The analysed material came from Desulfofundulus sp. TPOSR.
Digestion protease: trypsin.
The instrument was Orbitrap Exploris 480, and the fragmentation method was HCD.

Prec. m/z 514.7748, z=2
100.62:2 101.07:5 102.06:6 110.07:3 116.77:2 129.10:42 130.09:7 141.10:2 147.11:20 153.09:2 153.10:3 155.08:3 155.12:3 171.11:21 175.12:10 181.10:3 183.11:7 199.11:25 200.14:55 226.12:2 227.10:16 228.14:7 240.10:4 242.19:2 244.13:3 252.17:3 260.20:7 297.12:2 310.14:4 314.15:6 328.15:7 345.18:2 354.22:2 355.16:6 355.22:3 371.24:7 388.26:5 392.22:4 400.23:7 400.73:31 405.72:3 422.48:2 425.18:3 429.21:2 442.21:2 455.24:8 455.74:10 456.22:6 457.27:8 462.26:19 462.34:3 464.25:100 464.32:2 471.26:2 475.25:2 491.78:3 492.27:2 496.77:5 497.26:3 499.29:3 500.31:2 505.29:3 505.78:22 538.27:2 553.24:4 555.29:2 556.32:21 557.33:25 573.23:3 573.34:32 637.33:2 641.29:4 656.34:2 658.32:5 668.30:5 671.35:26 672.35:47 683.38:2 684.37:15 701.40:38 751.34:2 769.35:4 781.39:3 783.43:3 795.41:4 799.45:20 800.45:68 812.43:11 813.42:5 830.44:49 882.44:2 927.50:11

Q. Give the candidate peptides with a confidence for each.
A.
1. TPEQGQQIK (99%)

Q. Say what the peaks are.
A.
- imm Q, 101.07
- imm E, 102.06
- y1-H2O, 129.10
- y1-NH3, 130.09
- y1, 147.11
- a2, 171.11
- b2-H2O, 181.10
- b2, 199.11
- internal-PE, 227.10
- y2-H2O, 242.19
- y2, 260.20
- b3-H2O, 310.14
- internal-QGQ, 314.15
- b3, 328.15
- internal-PEQ, 355.16
- y3, 388.26
- internal-QGQQ, 442.21
- y8-H2O++, 455.24
- y8-NH3++, 455.74
- y8++, 464.25
- y4-NH3, 499.29
- y5, 573.34
- b6, 641.29
- internal-PEQGQQ, 668.30
- y6-NH3, 684.37
- y6, 701.40
- b7-H2O, 751.34
- b7, 769.35
- y7-H2O, 812.43
- y7-NH3, 813.42
- y7, 830.44
- b8, 882.44
- y8, 927.50

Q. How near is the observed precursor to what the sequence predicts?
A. Against the calculated m/z of 514.7722, the error is +5.1 ppm.

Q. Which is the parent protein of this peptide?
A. DUF2680 domain-containing protein (SAMN02745219_00700, A0A1M6CJ99, Desulfofundulus thermosubterraneus), residues 63 to 71.